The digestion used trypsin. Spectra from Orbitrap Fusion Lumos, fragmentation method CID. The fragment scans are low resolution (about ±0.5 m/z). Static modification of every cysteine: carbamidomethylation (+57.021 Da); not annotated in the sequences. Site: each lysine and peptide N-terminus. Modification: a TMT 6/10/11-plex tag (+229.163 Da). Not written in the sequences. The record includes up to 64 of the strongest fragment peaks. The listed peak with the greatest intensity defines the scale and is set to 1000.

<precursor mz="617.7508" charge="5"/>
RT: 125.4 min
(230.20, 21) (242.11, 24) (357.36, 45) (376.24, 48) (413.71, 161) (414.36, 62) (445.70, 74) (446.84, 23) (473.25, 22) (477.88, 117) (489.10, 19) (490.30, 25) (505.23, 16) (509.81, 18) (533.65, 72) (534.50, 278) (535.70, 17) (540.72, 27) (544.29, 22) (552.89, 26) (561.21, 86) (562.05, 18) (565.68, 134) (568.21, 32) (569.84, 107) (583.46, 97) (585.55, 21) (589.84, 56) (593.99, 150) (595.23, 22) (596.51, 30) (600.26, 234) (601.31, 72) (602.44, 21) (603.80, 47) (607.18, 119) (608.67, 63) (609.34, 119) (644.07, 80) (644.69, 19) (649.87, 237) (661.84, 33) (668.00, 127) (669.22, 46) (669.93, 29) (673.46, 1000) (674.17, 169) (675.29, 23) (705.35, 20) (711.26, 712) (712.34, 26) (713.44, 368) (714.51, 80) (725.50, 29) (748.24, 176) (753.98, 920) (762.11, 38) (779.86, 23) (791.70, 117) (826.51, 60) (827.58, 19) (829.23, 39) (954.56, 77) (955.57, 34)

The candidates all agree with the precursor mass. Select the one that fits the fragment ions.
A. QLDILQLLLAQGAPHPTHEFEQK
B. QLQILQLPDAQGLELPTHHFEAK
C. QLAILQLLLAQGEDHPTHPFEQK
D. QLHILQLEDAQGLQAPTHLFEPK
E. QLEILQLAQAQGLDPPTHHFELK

QLEILQLAQAQGLDPPTHHFELK, labeled E. Count of matched b and y ions: 2 for A, 8 for B, 5 for C, 7 for D and 19 for E.

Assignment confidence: 99%
Peaks accounted for: y1 376.24 | y14+++ 607.18 | y15+++ 649.87 | y16+++ 673.46 | y17+++ 711.26 | y18+++ 753.98 | y19+++ 791.70 | b3 600.26 | b4 713.44 | b5 826.51 | b5++ 413.71 | b6 954.56 | b6++ 477.88 | b7++ 534.50 | b8++ 569.84 | b12++ 762.11 | y13+++ or b3-NH3 583.46 | b4 13C 714.51 | b5 13C 827.58 | b6 13C 955.57